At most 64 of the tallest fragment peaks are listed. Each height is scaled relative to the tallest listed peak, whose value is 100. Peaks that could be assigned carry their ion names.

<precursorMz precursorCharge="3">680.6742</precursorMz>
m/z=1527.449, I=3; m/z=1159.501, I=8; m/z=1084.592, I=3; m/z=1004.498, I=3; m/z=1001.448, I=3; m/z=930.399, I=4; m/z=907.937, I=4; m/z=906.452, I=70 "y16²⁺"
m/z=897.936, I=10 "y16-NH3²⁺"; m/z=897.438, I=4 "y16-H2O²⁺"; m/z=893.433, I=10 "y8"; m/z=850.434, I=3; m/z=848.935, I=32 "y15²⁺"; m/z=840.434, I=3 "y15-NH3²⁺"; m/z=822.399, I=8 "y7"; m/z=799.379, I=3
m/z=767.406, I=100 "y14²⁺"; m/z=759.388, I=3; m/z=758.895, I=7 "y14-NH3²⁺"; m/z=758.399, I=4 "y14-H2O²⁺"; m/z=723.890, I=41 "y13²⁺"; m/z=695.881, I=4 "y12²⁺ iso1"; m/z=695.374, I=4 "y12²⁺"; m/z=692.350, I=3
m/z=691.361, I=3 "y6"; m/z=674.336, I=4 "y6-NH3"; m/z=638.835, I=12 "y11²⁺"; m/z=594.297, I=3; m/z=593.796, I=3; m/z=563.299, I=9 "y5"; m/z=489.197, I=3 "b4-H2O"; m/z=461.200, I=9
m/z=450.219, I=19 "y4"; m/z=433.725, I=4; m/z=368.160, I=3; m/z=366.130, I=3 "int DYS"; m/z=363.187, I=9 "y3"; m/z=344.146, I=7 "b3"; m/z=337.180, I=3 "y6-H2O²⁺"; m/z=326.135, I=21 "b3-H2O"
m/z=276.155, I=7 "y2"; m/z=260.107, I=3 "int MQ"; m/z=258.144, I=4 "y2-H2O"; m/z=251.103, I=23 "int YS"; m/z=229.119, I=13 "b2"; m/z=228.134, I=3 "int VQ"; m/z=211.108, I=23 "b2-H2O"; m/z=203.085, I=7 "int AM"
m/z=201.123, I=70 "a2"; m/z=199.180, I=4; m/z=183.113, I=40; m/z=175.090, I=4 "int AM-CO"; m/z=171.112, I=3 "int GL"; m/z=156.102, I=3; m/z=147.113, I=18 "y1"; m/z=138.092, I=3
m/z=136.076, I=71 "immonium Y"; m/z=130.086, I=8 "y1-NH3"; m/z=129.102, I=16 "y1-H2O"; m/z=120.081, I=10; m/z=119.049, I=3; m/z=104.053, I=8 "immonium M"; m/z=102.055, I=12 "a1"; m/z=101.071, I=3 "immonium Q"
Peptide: EVDYSGLRVQAMQISSEK
Confidence in the match: 0.99
Competing matches: nothing close
Calculated monoisotopic mass: 2038.9994 Da
Bond coverage: 14 of 17
Protein: Protein CDV3 homolog (CDV3, Q9UKY7)
Precursor neutral mass: 2039.001 Da

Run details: The sample comes from Homo sapiens. Recorded for this sample: method: Q Exactive, LC-MS/MS. Protease used: trypsin. The experiment used HCD for fragmentation.